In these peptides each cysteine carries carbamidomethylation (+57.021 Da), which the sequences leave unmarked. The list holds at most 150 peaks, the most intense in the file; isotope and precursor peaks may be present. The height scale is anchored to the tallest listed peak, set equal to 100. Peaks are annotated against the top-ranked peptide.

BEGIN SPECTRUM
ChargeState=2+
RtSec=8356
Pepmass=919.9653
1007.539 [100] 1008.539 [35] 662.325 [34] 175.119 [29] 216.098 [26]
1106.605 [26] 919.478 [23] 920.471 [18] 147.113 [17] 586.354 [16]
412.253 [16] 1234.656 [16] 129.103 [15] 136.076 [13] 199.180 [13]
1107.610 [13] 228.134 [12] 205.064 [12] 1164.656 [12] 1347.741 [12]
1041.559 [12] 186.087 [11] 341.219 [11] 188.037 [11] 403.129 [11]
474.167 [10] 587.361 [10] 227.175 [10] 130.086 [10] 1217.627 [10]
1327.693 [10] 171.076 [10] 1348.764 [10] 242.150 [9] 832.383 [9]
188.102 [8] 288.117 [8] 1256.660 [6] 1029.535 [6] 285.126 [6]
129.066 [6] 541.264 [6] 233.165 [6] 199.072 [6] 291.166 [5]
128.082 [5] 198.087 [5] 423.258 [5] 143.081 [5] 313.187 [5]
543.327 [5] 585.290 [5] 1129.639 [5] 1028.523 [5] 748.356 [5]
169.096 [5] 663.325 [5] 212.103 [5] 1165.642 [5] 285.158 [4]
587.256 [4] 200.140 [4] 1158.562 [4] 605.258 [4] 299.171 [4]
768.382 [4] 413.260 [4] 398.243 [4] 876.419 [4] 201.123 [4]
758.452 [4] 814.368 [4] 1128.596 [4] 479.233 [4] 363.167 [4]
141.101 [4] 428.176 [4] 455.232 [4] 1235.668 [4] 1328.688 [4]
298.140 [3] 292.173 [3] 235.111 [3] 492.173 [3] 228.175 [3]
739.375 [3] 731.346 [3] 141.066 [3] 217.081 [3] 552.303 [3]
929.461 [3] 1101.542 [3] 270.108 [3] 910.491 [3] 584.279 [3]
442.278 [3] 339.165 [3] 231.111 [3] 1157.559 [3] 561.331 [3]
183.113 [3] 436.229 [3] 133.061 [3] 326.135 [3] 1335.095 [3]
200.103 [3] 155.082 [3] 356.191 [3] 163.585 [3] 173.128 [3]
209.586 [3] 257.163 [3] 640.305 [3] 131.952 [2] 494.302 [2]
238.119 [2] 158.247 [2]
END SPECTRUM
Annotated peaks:
y(1) +K: 147.113
y(3) +YL: 423.258
y(4) +E: 552.303
y(8): 910.491
y(9) +P: 1007.539
y(10) +V: 1106.605
y(11) +Q: 1234.656
y(12) +L: 1347.741
b(2) +GM(ox): 205.064
b(5) +SEA: 492.173
b(6) +L: 605.258
b(8) +QV: 832.383
y(1)-H2O: 129.103
y(1)-NH3: 130.086
y(11)-NH3: 1217.627
b(2)-CH4SO: 141.066
b(4)-H2O: 403.129
b(5)-CH4SO: 428.176
b(5)-H2O: 474.167
b(6)-CH4SO: 541.264
b(8)-CH4SO: 768.382
b(8)-H2O: 814.368
int SEA-H2O: 270.108
int SEA: 288.117
int ALQ: 313.187
int LQV: 341.219
int ALQV: 412.253
int PASTVE: 585.290
immonium Y: 136.076
int ALQV isotope: 413.260
y(9) isotope: 1008.539
y(10) isotope: 1107.610
y(11) isotope: 1235.668
Rank 1: GM(ox)SEALQVPASTVEYLK (confident, 99%)
Modified residues: oxidation on M2 | Calculated mass: 1837.9132 Da | Bond coverage: 9 of 16 | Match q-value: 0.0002 | From protein: Mth938 domain-containing protein (AAMDC, H0ZS18) | Position in protein: 70-86 | Taxon: Taeniopygia guttata | Observed mass: 1837.916 Da

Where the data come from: organism=Taeniopygia guttata. Experimental condition: run type: fraction series; extract: RIPA buffer protein extract, SDS-PAGE in-gel tryptic digest. The protein sample was treated with trypsin for digestion. Measured on Q Exactive (HCD).